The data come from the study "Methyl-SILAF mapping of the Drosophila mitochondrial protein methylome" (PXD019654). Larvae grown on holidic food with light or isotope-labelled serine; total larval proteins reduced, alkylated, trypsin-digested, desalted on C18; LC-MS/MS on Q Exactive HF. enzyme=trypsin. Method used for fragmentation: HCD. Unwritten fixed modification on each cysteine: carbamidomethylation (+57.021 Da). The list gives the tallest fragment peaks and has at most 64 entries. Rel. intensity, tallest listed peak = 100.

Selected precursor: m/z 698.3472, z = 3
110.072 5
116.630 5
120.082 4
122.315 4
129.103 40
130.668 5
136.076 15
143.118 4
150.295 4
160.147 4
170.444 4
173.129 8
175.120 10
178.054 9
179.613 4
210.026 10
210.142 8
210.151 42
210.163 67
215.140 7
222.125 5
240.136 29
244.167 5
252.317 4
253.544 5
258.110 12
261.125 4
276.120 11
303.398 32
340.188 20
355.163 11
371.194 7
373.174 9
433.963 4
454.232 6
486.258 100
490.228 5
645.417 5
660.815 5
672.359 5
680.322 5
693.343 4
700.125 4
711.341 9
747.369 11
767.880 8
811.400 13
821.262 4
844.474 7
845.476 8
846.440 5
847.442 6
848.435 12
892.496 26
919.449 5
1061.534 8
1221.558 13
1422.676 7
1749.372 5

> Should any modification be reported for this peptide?
No reportable modification.

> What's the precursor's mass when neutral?
Result 2092.020 Da; calc: (m/z − 1.00728) × 3.

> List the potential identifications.
  EKDVSITVCSQVKEEADR, probability 99%

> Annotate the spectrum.
175.120 = y1, 240.136 = b2-H2O, 355.163 = b3-H2O, 373.174 = b3, 454.232 = b4-H2O, 486.258 = int. VKEE, 490.228 = y4, 660.815 = y11²⁺, 672.359 = b6, 711.341 = y12²⁺, 747.369 = y6, 767.880 = y13²⁺, 811.400 = y14²⁺, 846.440 = y7, 1061.534 = y9, 1221.558 = y10

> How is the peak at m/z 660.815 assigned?
The peak at m/z 660.815 comes from y11²⁺, that is, the last 11 residues (VCSQVKEEADR), charge 2+.